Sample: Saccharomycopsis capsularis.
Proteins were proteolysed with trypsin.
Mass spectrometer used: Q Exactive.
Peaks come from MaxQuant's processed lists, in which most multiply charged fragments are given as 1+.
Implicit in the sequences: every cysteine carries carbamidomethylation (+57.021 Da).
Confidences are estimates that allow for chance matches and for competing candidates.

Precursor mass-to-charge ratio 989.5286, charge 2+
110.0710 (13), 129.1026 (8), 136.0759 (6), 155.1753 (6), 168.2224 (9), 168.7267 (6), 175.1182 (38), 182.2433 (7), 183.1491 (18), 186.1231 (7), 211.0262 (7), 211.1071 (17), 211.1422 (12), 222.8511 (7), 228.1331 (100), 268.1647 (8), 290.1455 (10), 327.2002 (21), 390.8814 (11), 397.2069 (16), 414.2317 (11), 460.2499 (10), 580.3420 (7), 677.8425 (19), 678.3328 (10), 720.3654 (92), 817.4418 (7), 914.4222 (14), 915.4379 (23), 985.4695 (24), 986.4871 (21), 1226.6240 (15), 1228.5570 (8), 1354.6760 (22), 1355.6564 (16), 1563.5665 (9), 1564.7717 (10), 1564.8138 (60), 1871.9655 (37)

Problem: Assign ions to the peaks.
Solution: {"y1": 175.12, "y2": 290.15, "y4": 460.25, "y6": 720.37, "y9": 985.47, "y12": 1226.62, "y14": 1354.68, "y14++": 677.84, "y16": 1564.81, "b2": 228.13, "b3": 327.20, "b4": 414.23, "b2-NH3": 211.11, "b4-NH3": 397.21, "int. PL-CO": 183.15, "int. PL": 211.14, "int. PLG": 268.16, "imm H": 110.07, "imm Y": 136.08}

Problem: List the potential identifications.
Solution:
  LNVSPLGAGALAGHPYGIDR: 99%

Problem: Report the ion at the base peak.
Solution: mz=228.1331; ion=b2; description=the first 2 residues (LN), charge 1+